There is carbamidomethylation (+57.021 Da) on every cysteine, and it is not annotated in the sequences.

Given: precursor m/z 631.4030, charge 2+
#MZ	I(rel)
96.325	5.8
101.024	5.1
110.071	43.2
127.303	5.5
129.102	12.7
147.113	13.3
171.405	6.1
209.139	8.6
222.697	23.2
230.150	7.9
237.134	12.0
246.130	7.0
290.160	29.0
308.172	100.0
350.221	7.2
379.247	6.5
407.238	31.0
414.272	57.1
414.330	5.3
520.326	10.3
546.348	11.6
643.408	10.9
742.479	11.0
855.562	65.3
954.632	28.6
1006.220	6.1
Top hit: GIHVLVTKPAVK
Confidence: 99%
Calculated mass: 1260.7918 Da
Intensity explained: 87%
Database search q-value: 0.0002
Protein match: Gfo/Idh/MocA-like oxidoreductase N-terminal domain-containing protein (BJF96_g6071, A0A2J8C1F0)
Residues: 129-140
Taxon: Verticillium dahliae
Stretches of unproven order: G1-I2, T7-K8, P9-V11
Peak labels: 110.071 (immonium H), 129.102 (y1-H2O), 147.113 (y1), 209.139 (int. HV-CO), 230.150 (int. TK), 237.134 (int. HV), 290.160 (b3-H2O), 308.172 (b3), 379.247 (a4), 407.238 (b4), 414.272 (y4), 520.326 (b5), 546.348 (y10^2), 643.408 (y6), 742.479 (y7), 855.562 (y8), 954.632 (y9)

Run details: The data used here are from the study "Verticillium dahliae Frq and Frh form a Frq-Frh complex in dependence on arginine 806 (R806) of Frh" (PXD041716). Species: Verticillium dahliae JR2. Conditions of this sample: strain: JR2; material: mycelium; medium: simulated xylem medium; time: 2 days; extract: GFP pull-down eluate. Protein cleavage by trypsin. The measurements were made on Q Exactive HF. Note that fragments of known charge are reported as if singly charged.